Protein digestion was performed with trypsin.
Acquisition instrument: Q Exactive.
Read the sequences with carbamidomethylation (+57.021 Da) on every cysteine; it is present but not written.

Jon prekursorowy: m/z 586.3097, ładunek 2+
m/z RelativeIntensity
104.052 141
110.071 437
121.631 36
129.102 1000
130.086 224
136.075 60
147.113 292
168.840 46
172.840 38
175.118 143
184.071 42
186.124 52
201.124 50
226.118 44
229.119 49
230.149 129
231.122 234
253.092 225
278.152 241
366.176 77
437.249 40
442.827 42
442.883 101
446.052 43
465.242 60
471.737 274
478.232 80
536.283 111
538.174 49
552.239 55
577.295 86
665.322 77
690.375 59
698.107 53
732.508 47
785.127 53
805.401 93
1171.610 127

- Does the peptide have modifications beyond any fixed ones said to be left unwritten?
  No modifications to list.

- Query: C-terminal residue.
  Lysine, K.

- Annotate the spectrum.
  - y1-18, 129.10
- imm H, 110.07
- y1, 147.11
- y8(2+), 471.74
- y2, 278.15
- HD internal, 253.09
- y1-17, 130.09
- imm M, 104.05
- b2, 230.15
- parent, 1171.61
- y7, 805.40
- y5, 577.30
- y4, 478.23
- HDI internal, 366.18
- HDIV internal, 465.24
- y6, 690.38
- DI-28 internal, 201.12
- DI internal, 229.12

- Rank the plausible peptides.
  * TKHDIVAEMK, 99%

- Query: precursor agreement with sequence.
  Calc. m/z 586.3106, error -1.6 ppm.

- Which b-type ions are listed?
  b2.

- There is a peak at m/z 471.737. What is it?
  The peak at m/z 471.737 is assigned to y8(2+), which represents the last 8 residues (HDIVAEMK), charge 2+.

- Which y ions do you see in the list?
  y1, y2, y4, y5, y6, y7 and y8.